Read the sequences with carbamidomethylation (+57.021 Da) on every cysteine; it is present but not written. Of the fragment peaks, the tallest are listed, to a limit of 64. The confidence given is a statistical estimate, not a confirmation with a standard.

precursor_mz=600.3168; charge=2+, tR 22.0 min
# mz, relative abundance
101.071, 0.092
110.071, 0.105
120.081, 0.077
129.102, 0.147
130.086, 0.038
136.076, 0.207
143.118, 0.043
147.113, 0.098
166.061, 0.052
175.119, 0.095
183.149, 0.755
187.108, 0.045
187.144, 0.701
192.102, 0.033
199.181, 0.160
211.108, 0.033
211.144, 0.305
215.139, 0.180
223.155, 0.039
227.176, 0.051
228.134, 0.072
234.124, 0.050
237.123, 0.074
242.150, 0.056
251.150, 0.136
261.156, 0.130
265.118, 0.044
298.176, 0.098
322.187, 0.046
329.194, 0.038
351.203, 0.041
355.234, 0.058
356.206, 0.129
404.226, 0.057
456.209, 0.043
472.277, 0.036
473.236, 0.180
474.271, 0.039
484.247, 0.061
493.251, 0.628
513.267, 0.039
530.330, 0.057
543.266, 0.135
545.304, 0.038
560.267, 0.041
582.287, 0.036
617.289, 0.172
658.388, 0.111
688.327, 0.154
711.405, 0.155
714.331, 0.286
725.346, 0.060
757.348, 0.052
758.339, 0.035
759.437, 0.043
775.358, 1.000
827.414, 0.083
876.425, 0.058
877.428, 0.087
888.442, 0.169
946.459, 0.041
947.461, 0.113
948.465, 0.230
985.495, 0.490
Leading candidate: TIPISAGSPDNK (prob. 99%)
Molecular formula: C51H86N14O19
Theoretical neutral mass: 1198.6194 Da
Explained intensity: 62%
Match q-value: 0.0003
Protein: L,D-transpeptidase family protein (C0Q91_21295, D6B324)
Protein positions: 276-287
Organism: Streptomyces albidoflavus
Observed mass: 1198.619 Da
Annotation:
  147.113 y1
  261.156 y2
  473.236 y4
  560.267 y5
  617.289 y6
  688.327 y7
  775.358 y8
  888.442 y9
  985.495 y10
  493.251 y10²⁺
  215.139 b2
  129.102 y1-H2O
  130.086 y1-NH3
  456.209 y4-NH3
  757.348 y8-H2O
  758.339 y8-NH3
  484.247 y10-H2O²⁺
  187.144 a2
  183.149 internal-IP-CO
  211.144 internal-IP
  298.176 internal-PIS
  513.267 internal-PISAGS

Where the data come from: Proteolytic enzyme: trypsin. Acquisition: HCD on Orbitrap Exploris 480.